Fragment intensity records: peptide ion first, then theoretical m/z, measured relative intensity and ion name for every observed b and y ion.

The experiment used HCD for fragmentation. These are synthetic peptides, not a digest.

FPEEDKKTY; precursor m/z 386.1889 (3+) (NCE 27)
<pre>
MZ=182.0812 h=4 ion=y1
MZ=270.1630 h=2 ion=y4 2+
MZ=283.1288 h=4 ion=y2
MZ=327.6765 h=4 ion=y5 2+
MZ=411.2238 h=3 ion=y3
MZ=456.7191 h=5 ion=y7 2+
MZ=505.2455 h=100 ion=y8 2+
MZ=539.3188 h=2 ion=y4
MZ=654.3457 h=2 ion=y5
MZ=783.3883 h=6 ion=y6
MZ=912.4309 h=5 ion=y7
</pre>

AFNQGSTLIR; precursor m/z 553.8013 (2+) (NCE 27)
<pre>
MZ=175.1190 h=13 ion=y1
MZ=219.1128 h=27 ion=b2
MZ=288.2030 h=10 ion=y2
MZ=333.1557 h=12 ion=b3
MZ=387.7271 h=4 ion=y7 2+
MZ=401.2871 h=8 ion=y3
MZ=444.7485 h=20 ion=y8 2+
MZ=461.2143 h=6 ion=b4
MZ=502.3347 h=12 ion=y4
MZ=518.2827 h=5 ion=y9 2+
MZ=589.3668 h=18 ion=y5
MZ=646.3882 h=100 ion=y6
MZ=774.4468 h=39 ion=y7
MZ=888.4897 h=61 ion=y8
</pre>

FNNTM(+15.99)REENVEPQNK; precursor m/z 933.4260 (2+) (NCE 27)
<pre>
MZ=261.1557 h=18 ion=y2
MZ=486.2671 h=100 ion=y4
MZ=615.3097 h=16 ion=y5
MZ=690.7961 h=5 ion=b11 2+
MZ=714.3781 h=3 ion=y6
MZ=802.8703 h=5 ion=y13 2+
MZ=803.3517 h=7 ion=b13 2+
MZ=828.4210 h=6 ion=y7
MZ=860.3732 h=5 ion=b14 2+
MZ=909.3883 h=4 ion=b7
MZ=957.4636 h=4 ion=y8
MZ=1038.4309 h=6 ion=b8
MZ=1152.4739 h=4 ion=b9
MZ=1251.5422 h=20 ion=b10
MZ=1380.5848 h=96 ion=b11
MZ=1605.6962 h=5 ion=b13
</pre>

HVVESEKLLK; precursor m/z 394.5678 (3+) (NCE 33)
<pre>
MZ=147.1128 h=69 ion=y1
MZ=237.1346 h=100 ion=b2
MZ=260.1969 h=25 ion=y2
MZ=336.2030 h=56 ion=b3
MZ=373.2809 h=36 ion=y3
MZ=461.7533 h=15 ion=b8 2+
MZ=465.2456 h=37 ion=b4
MZ=501.3759 h=23 ion=y4
MZ=552.2776 h=17 ion=b5
MZ=630.4185 h=8 ion=y5
MZ=681.3203 h=27 ion=b6
MZ=717.4505 h=16 ion=y6
MZ=809.4152 h=14 ion=b7
MZ=846.4931 h=15 ion=y7
</pre>

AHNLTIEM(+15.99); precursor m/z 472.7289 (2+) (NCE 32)
<pre>
MZ=166.0532 h=100 ion=y1
MZ=209.1033 h=24 ion=b2
MZ=295.0958 h=9 ion=y2
MZ=323.1462 h=85 ion=b3
MZ=408.1799 h=1 ion=y3
MZ=436.2303 h=15 ion=b4
MZ=537.2780 h=19 ion=b5
MZ=650.3621 h=5 ion=b6
MZ=779.4046 h=5 ion=b7
</pre>

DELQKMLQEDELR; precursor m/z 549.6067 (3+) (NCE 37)
<pre>
MZ=175.1190 h=100 ion=y1
MZ=245.0768 h=98 ion=b2
MZ=288.2030 h=72 ion=y2
MZ=358.1609 h=17 ion=b3
MZ=417.2456 h=50 ion=y3
MZ=486.2195 h=11 ion=b4
MZ=532.2725 h=47 ion=y4
MZ=581.3002 h=32 ion=y9 2+
MZ=614.3144 h=5 ion=b5
MZ=661.3151 h=83 ion=y5
MZ=701.8716 h=4 ion=y11 2+
MZ=745.3549 h=18 ion=b6
MZ=789.3737 h=59 ion=y6
MZ=858.4390 h=5 ion=b7
MZ=902.4578 h=62 ion=y7
MZ=1033.4983 h=52 ion=y8
MZ=1161.5933 h=18 ion=y9
</pre>

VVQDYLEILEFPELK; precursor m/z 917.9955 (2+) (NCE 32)
<pre>
MZ=147.1128 h=8 ion=y1
MZ=199.1441 h=23 ion=b2
MZ=260.1969 h=20 ion=y2
MZ=327.2027 h=10 ion=b3
MZ=389.2395 h=4 ion=y3
MZ=442.2296 h=20 ion=b4
MZ=486.2922 h=100 ion=y4
MZ=605.2930 h=8 ion=b5
MZ=633.3607 h=48 ion=y5
MZ=718.3770 h=5 ion=b6
MZ=762.4033 h=27 ion=y6
MZ=847.4196 h=8 ion=b7
MZ=875.4873 h=38 ion=y7
MZ=960.5037 h=4 ion=b8
MZ=988.5714 h=28 ion=y8
MZ=1117.6140 h=37 ion=y9
MZ=1230.6980 h=26 ion=y10
MZ=1393.7614 h=10 ion=y11
MZ=1508.7883 h=14 ion=y12
MZ=1636.8469 h=5 ion=y13
</pre>

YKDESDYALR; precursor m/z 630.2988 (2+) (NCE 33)
<pre>
MZ=175.1190 h=9 ion=y1
MZ=288.2030 h=2 ion=y2
MZ=292.1656 h=16 ion=b2
MZ=359.2401 h=3 ion=y3
MZ=407.1925 h=8 ion=b3
MZ=522.3035 h=20 ion=y4
MZ=536.2351 h=1 ion=b4
MZ=548.7671 h=36 ion=y9 2+
MZ=637.3304 h=5 ion=y5
MZ=724.3624 h=19 ion=y6
MZ=738.2941 h=2 ion=b6
MZ=853.4050 h=23 ion=y7
MZ=968.4319 h=100 ion=y8
MZ=1096.5270 h=3 ion=y9
</pre>

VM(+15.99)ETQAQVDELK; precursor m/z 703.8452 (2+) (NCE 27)
<pre>
MZ=147.1128 h=10 ion=y1
MZ=247.1111 h=68 ion=b2
MZ=260.1969 h=13 ion=y2
MZ=376.1537 h=25 ion=b3
MZ=389.2395 h=8 ion=y3
MZ=477.2014 h=12 ion=b4
MZ=504.2664 h=25 ion=y4
MZ=516.2720 h=2 ion=y9 2+
MZ=603.3348 h=18 ion=y5
MZ=605.2599 h=8 ion=b5
MZ=654.3110 h=33 ion=y11 2+
MZ=676.2971 h=7 ion=b6
MZ=731.3934 h=21 ion=y6
MZ=802.4305 h=47 ion=y7
MZ=804.3557 h=6 ion=b7
MZ=903.4241 h=5 ion=b8
MZ=930.4891 h=29 ion=y8
MZ=1018.4510 h=2 ion=b9
MZ=1031.5367 h=48 ion=y9
MZ=1147.4935 h=2 ion=b10
MZ=1160.5793 h=100 ion=y10
MZ=1260.5776 h=2 ion=b11
MZ=1307.6147 h=3 ion=y11
</pre>

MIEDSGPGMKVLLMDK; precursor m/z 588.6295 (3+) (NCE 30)
<pre>
MZ=147.1128 h=9 ion=y1
MZ=245.1318 h=16 ion=b2
MZ=262.1397 h=12 ion=y2
MZ=393.1802 h=10 ion=y3
MZ=506.2643 h=5 ion=y4
MZ=566.3168 h=9 ion=y10 2+
MZ=594.8276 h=11 ion=y11 2+
MZ=619.3484 h=5 ion=y5
MZ=638.3436 h=25 ion=y12 2+
MZ=695.8571 h=26 ion=y13 2+
MZ=718.4167 h=5 ion=y6
MZ=751.8744 h=20 ion=b14 2+
MZ=760.3784 h=100 ion=y14 2+
MZ=816.9204 h=33 ion=y15 2+
MZ=846.5117 h=4 ion=y7
MZ=1034.5737 h=2 ion=y9
MZ=1131.6265 h=5 ion=y10
MZ=1258.6171 h=2 ion=b12
</pre>

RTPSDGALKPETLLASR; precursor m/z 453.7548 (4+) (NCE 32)
<pre>
MZ=167.0977 h=1 ion=y3 2+
MZ=175.1190 h=18 ion=y1
MZ=223.6397 h=8 ion=y4 2+
MZ=258.1561 h=15 ion=b2
MZ=262.1510 h=20 ion=y2
MZ=279.1375 h=1 ion=b5 2+
MZ=307.6483 h=2 ion=b6 2+
MZ=333.1881 h=97 ion=y3
MZ=395.2269 h=2 ion=y7 2+
MZ=442.2408 h=10 ion=b4
MZ=443.7533 h=4 ion=y8 2+
MZ=446.2722 h=100 ion=y4
MZ=456.2490 h=9 ion=b13 3+
MZ=507.8008 h=4 ion=y9 2+
MZ=512.2827 h=2 ion=b10 2+
MZ=557.2678 h=23 ion=b5
MZ=559.3562 h=9 ion=y5
MZ=564.3428 h=1 ion=y10 2+
MZ=576.8040 h=10 ion=b11 2+
MZ=614.2892 h=14 ion=b6
MZ=627.3279 h=13 ion=b12 2+
MZ=628.3721 h=3 ion=y12 2+
MZ=660.4039 h=3 ion=y6
MZ=683.8699 h=5 ion=b13 2+
MZ=685.3264 h=11 ion=b7
MZ=685.8856 h=2 ion=y13 2+
MZ=789.4465 h=1 ion=y7
MZ=798.4105 h=29 ion=b8
MZ=886.4993 h=23 ion=y8
MZ=926.5054 h=15 ion=b9
MZ=1014.5942 h=1 ion=y9
</pre>